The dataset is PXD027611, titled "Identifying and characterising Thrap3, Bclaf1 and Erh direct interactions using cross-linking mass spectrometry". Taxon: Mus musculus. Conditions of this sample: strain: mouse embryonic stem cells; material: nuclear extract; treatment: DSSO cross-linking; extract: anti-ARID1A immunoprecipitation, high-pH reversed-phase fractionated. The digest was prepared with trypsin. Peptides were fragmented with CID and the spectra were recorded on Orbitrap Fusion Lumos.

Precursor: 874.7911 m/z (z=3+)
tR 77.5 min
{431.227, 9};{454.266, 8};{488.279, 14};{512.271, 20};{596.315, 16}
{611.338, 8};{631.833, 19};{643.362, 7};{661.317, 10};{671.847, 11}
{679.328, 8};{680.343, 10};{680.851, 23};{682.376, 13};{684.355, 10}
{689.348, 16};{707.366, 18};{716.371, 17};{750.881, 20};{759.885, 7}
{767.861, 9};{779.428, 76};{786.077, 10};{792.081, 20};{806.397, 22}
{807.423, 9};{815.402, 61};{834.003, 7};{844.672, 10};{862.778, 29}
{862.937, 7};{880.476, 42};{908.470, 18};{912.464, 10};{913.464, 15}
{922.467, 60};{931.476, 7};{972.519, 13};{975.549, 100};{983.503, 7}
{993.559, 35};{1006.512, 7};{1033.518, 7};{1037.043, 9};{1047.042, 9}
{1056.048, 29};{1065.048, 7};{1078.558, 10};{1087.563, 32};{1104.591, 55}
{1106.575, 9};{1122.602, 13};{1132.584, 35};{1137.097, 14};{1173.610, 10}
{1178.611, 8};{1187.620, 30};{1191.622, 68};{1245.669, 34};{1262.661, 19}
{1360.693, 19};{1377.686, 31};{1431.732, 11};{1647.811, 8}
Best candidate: TFTVTEKPEVIDAS[Dehydrated]ELTPAVTTYK (highly likely, 85%); TFTVTEKPEVIDASE[Dehydrated]LTPAVTTYK (less likely, 5%)
Modified residues: dehydration on S14; Chemical formula: C119H188N26O40; Backbone bonds with an ion: 19 of 23; From protein: Immunoglobulin G-binding protein G (spg, P06654); Taxon: Streptococcus sp.; Neutral mass: 2621.351 Da
Annotated peaks for the first candidate:
431.227	b4-H2O
454.266	internal KPEV
488.279	y9-H2O²⁺
512.271	y4
596.315	y11²⁺
611.338	y5
631.833	y12²⁺
661.317	b6-H2O
671.847	b12-H2O²⁺
679.328	b6
680.343	y13-H2O²⁺
680.851	b12²⁺
682.376	y6
689.348	y13²⁺
707.366	b13-H2O²⁺
716.371	b13²⁺
750.881	b14²⁺
779.428	y7
792.081	y22³⁺
806.397	b15-H2O²⁺
807.423	b7
815.402	b15²⁺
862.937	b16-H2O²⁺
880.476	y8
908.470	y17²⁺
913.464	b17-H2O²⁺
922.467	b17²⁺
972.519	y18²⁺
975.549	y9-H2O
993.559	y9
1006.512	b19²⁺
1033.518	b9
1037.043	y19²⁺
1047.042	b20-H2O²⁺
1056.048	b20²⁺
1078.558	y20-H2O²⁺
1087.563	y20²⁺
1104.591	y10-H2O
1106.575	b21²⁺
1122.602	y10
1132.584	b10
1137.097	y21²⁺
1173.610	y11-H2O
1178.611	y22-H2O²⁺
1187.620	y22²⁺
1191.622	y11
1245.669	b11
1262.661	y12
1360.693	b12
1377.686	y13
1431.732	b13